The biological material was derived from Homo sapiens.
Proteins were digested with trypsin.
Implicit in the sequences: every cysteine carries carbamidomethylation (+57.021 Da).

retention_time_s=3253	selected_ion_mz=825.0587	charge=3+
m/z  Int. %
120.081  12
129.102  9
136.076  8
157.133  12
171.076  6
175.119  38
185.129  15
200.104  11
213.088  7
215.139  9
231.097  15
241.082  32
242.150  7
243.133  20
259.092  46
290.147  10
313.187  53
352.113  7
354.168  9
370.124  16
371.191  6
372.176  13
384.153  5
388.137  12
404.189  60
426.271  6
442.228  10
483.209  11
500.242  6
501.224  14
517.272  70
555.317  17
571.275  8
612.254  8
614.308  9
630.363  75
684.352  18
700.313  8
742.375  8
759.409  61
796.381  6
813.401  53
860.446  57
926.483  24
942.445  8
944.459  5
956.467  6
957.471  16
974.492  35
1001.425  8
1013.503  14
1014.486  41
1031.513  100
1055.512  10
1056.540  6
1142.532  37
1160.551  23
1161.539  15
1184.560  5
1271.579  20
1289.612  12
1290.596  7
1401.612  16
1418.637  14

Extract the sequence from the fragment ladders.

A precursor at m/z 825.0587 with charge 3+ means a neutral mass of 2472.154 Da.

y ladder (C-terminus first), start = water + proton (19.018):
y1 175.119: +156.101 = R
y2 290.147: +115.028 = D
y3 404.189: +114.042 = N
y4 517.272: +113.083 = L/I
y5 630.363: +113.091 = L/I
y6 759.409: +129.046 = E
y7 860.446: +101.037 = T
y8 974.492: +114.046 = N
y9 1031.513: +57.021 = G
y10 1160.551: +129.038 = a gap consistent with E
y11 1289.612: +129.061 = E
y12 1418.637: +129.025 = E
Taking the last y ion from MH+ leaves 1054.52 = a gap of unknown composition

b ladder, read from the N-terminal end, beginning with a proton (1.007):
b2 185.129: +184.122 = a mass that would fit A + L/I
b3 313.187: +128.058 = Q
b4 426.271: +113.084 = L/I
b5 555.317: +129.046 = E
b6 684.352: +129.035 = E
b7 813.401: +129.049 = E
b8 926.483: +113.082 = L/I
b9 1055.512: +129.029 = E
b10 1184.560: +129.048 = E

So far the sequence reads <gap 184.122>QLEEELEEE<gap 129.038>GNTELLNDR, with masses in place of the unread parts. Each L may be isoleucine.

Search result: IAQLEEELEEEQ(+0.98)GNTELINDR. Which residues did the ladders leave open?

184.122 = IA (calculated 184.121)
129.038 = Q(+0.98) (calculated 129.043)
The peptide's calculated mass is 2472.150 Da.

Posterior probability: 99%
Peak annotations:
175.119: y_1
290.147: y_2
404.189: y_3
517.272: y_4
630.363: y_5
759.409: y_6
860.446: y_7
974.492: y_8
1031.513: y_9
1160.551: y_10
1289.612: y_11
1418.637: y_12
185.129: b_2
313.187: b_3
426.271: b_4
555.317: b_5
684.352: b_6
813.401: b_7
926.483: b_8
1055.512: b_9
1184.560: b_10
500.242: y_4-NH3
742.375: y_6-NH3
957.471: y_8-NH3
1013.503: y_9-H2O
1014.486: y_9-NH3
1142.532: y_10-H2O
1271.579: y_11-H2O
1401.612: y_12-NH3
796.381: b_7-NH3
157.133: a_2
200.104: AQ internal
213.088: TE-H2O internal
215.139: LE-CO internal
231.097: TE internal
241.082: EE-H2O internal
242.150: QL internal
243.133: LE internal
259.092: EE internal
354.168: LEE-H2O internal
370.124: EEE-H2O internal
371.191: QLE internal
372.176: LEE internal
388.137: EEE internal
442.228: AQLE internal